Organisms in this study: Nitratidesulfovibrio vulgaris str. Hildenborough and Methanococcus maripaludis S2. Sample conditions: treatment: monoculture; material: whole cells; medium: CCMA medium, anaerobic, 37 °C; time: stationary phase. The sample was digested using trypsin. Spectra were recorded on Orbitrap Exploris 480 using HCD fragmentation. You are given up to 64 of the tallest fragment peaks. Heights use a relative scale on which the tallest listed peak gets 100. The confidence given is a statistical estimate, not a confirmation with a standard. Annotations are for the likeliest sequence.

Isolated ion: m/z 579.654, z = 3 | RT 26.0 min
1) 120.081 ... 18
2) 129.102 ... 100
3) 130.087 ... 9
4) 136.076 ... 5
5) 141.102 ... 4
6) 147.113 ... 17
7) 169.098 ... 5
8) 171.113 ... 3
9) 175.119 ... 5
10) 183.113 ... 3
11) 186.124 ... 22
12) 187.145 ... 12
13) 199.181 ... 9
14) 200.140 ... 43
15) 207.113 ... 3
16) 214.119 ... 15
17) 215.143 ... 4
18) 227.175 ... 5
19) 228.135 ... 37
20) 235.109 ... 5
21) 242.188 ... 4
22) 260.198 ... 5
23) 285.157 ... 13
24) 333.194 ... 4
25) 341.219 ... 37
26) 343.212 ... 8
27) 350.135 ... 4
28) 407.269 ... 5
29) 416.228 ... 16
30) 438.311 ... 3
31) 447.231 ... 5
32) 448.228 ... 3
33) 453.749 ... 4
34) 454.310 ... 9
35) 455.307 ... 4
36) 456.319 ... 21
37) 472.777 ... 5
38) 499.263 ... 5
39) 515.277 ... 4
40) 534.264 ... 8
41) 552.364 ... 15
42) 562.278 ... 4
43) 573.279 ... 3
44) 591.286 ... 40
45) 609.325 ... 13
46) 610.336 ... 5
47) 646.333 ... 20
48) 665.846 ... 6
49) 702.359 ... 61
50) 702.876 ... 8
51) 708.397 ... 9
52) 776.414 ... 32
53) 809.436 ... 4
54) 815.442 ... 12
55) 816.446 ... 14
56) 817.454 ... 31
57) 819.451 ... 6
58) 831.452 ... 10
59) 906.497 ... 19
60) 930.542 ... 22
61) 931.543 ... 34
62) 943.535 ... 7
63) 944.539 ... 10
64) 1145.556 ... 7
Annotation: 147.113 y1 +K | 260.198 y2 +I | 407.269 y3 +F | 609.325 y5 +SD | 708.397 y6 +V | 809.436 y7 +T | 906.497 y8 +P | 453.749 y8++ | 646.333 y11++ +RND | 702.876 y12++ +L | 776.414 y13++ +F | 186.124 b2 +GK | 333.194 b3 +F | 831.452 b7 | 416.228 b7++ | 515.277 b9++ +PT | 665.846 b12++ +VSD | 129.102 y1-H2O | 130.087 y1-NH3 | 242.188 y2-H2O | 169.098 b2-NH3 | 350.135 int SDF | 499.263 int LRND | 120.081 imm. F
Sequence: GKFLRNDPTVSDFIK (0.99)
Modified residues: none
Molecular formula: C79H125N21O23
Monoisotopic mass: 1735.9257 Da
Cleavages seen: 10 of 14
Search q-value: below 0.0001
Observed mass: 1735.940 Da
Order not fixed by the main ion series: G1-K2, R5-D7, S11-D12